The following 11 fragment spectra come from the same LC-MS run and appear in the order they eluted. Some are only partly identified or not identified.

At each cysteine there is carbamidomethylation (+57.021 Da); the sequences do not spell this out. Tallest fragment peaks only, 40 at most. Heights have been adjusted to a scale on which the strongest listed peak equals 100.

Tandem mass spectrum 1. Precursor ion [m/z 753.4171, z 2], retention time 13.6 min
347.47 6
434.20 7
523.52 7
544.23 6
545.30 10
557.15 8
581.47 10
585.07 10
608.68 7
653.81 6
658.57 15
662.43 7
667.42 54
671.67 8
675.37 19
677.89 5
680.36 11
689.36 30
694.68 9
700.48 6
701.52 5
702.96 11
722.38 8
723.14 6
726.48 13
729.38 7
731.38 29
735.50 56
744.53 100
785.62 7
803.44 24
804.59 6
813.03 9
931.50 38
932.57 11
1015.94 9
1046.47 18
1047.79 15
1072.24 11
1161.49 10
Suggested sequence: TATADDKKLQSSLK
Reliability: high
PTMs: none | Bond coverage: 8 of 13 | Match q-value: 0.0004
Peak assignments:
434.20  y4
544.23  y5-H2O
545.30  y5-NH3
557.15  b6-H2O
581.47  y10^2
667.42  y12^2
675.37  y6
680.36  b13^2
702.96  y13^2 or b7
744.53  p-H2O^2
803.44  y7
804.59  y7 M+1
931.50  y8
932.57  y8 M+1
1046.47  y9
1072.24  b10
1161.49  y10

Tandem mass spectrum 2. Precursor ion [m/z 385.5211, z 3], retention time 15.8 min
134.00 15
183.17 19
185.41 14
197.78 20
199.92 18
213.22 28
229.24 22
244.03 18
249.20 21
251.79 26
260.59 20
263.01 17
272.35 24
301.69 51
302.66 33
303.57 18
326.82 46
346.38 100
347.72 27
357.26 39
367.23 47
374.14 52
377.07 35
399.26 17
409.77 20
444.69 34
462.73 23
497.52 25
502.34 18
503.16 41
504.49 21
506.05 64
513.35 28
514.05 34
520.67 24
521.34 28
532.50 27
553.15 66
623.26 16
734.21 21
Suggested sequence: unidentified

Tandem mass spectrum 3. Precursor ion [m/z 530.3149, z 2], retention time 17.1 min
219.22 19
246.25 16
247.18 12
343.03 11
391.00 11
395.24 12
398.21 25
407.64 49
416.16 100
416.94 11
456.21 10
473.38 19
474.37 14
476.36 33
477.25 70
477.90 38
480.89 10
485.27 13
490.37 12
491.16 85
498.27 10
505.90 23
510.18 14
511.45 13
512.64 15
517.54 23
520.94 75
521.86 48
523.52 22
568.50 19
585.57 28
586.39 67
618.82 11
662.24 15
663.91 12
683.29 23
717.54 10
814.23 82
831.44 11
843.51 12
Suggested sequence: no confident match

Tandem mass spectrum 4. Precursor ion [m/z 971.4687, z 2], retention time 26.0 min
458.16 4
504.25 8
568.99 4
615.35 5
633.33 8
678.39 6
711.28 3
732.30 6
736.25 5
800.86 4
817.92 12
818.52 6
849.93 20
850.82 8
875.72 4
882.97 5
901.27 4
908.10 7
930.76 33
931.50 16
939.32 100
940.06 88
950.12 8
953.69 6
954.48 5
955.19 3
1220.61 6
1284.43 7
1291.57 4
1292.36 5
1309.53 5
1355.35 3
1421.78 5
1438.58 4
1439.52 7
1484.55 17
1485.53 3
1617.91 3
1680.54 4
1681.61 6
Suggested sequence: KDVDEAYM[Oxidation]NKVELESR
Reliability: high
PTMs: oxidation on M8 | Bond coverage: 7 of 15 | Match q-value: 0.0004
Peak assignments:
458.16  b4
504.25  y4
568.99  b5-H2O
615.35  y5-H2O
633.33  y5
678.39  y11^2
732.30  y6
849.93  y14^2
1284.43  y10
1291.57  b11-H2O
1292.36  b11-NH3
1309.53  b11
1438.58  b12
1484.55  y12
1485.53  y12 M+1
1681.61  y14-NH3

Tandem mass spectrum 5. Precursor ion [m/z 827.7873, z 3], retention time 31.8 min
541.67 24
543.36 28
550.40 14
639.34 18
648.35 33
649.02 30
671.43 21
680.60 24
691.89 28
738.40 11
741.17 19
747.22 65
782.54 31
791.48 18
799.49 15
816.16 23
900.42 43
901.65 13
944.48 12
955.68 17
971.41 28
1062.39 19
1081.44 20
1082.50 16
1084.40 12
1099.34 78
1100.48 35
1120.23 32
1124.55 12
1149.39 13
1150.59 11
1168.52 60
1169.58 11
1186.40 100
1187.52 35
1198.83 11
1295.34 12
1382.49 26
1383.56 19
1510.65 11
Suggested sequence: LEAEEGRNSLSPVQATQKPLVSK
Reliability: high
PTMs: none | Bond coverage: 13 of 22 | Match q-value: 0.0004
Peak assignments:
550.40  y10^2 or b10^2
639.34  y12-H2O^2
648.35  y12^2
671.43  y6
680.60  y19^3
691.89  y13^2 or b13^2
791.48  b15^2
799.49  y7
900.42  y8
955.68  y18^2
971.41  y9
1081.44  y10-H2O or b10-H2O
1084.40  y20^2
1099.34  b10
1100.48  b10 M+1
1120.23  y21^2
1124.55  b21^2
1168.52  b22^2
1186.40  b11
1187.52  b11 M+1
1382.49  b13
1383.56  b13 M+1
1510.65  b14

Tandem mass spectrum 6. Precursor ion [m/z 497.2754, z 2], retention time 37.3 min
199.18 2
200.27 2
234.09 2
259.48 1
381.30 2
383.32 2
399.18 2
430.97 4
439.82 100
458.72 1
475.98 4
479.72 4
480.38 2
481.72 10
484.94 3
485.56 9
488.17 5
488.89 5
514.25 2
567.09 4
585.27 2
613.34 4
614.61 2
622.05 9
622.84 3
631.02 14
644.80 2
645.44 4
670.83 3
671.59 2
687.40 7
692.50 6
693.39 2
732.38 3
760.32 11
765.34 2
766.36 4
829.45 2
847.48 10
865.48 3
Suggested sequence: none found

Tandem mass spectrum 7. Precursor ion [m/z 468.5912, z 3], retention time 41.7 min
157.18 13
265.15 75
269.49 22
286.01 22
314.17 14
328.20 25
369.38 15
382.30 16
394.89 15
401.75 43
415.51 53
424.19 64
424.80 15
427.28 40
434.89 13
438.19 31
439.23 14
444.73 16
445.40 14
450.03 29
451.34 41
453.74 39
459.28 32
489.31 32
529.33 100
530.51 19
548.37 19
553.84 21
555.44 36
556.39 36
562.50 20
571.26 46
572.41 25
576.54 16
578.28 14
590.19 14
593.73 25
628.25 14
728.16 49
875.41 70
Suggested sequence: VLTLFMAVPPCR
Reliability: fairly high
PTMs: only the fixed ones | Bond coverage: 5 of 11 | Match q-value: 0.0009
Peak assignments:
157.18  y1-H2O
265.15  y4^2
314.17  b3
415.51  y7^2
427.28  b4
438.19  b8^2
489.31  y8^2
529.33  y4
530.51  y4 M+1
628.25  y5
875.41  b8

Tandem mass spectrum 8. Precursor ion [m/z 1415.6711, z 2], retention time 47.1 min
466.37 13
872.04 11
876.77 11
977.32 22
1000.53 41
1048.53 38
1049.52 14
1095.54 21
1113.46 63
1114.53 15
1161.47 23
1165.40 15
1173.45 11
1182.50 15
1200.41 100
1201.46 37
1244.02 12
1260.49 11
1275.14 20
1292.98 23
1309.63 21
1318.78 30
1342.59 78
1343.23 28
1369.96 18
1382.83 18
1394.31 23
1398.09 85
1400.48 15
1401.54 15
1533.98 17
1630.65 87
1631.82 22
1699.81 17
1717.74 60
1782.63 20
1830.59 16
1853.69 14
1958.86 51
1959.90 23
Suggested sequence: GHSTCLSEGALSPDGTVLATASHDGYVK
Reliability: high
PTMs: only the fixed ones | Bond coverage: 11 of 27 | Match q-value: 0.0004
Peak assignments:
977.32  y9
1048.53  y10
1049.52  y10 M+1
1113.46  b11
1114.53  b11 M+1
1161.47  y11
1182.50  b12-H2O
1200.41  b12
1201.46  b12 M+1
1260.49  y12
1275.14  y25^2
1292.98  b26^2
1309.63  y26-H2O^2
1318.78  y26^2
1342.59  b27^2
1401.54  y14-NH3
1630.65  y16
1631.82  y16 M+1
1699.81  y17-H2O
1717.74  y17
1782.63  b18
1853.69  b19
1958.86  y20
1959.90  y20 M+1

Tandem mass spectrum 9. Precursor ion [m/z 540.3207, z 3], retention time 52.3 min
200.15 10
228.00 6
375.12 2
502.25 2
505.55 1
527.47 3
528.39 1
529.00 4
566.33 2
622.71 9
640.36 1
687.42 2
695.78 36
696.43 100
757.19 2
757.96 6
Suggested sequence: LNLIWNIYSTIIR
Reliability: very low
Peak assignments:
200.15  a2
228.00  b2
502.25  y4
640.36  b5
696.43  y11^2

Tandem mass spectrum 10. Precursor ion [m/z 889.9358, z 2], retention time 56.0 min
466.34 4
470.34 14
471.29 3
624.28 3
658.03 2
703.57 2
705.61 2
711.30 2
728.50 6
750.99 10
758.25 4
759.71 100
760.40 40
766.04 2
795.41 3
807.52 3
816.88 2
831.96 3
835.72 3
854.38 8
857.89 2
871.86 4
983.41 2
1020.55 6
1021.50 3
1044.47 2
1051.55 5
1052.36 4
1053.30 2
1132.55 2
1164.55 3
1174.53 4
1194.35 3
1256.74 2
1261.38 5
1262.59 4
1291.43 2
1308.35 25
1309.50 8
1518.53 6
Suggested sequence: FIPCSPFSDYVYKR
Reliability: fairly high
PTMs: only the fixed ones | Bond coverage: 4 of 13 | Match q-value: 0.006
Peak assignments:
466.34  y3
728.50  y5
750.99  y12-H2O^2
759.71  y12^2
1051.55  b9
1052.36  b9 M+1
1174.53  y9

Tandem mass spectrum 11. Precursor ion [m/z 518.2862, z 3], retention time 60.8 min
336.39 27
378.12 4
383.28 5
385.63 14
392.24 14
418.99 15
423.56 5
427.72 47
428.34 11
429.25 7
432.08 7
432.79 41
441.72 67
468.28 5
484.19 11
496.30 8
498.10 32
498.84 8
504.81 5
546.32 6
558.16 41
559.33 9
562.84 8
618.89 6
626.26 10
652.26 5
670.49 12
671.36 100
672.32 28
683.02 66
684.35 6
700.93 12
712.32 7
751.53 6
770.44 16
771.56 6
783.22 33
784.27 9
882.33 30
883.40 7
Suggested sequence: NKWEILPAMPTPR
Reliability: fairly high
PTMs: none | Bond coverage: 4 of 12 | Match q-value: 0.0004
Peak assignments:
336.39  b5^2 or y6^2
385.63  y7^2
441.72  y8^2 or b7^2
498.10  y9^2
558.16  b4
559.33  b4 M+1
562.84  y10^2
671.36  b5
882.33  y8
883.40  y8 M+1

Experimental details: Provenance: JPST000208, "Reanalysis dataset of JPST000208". Species sampled: Homo sapiens. Conditions of this sample: material: cultured cells; health: colorectal cancer; mixed cell lines: SW480 (non-metastatic) and SW620 (metastatic). The proteins underwent trypsin digestion. Acquisition was done on LTQ Orbitrap Velos. The fragment scans are low resolution (about ±0.5 m/z).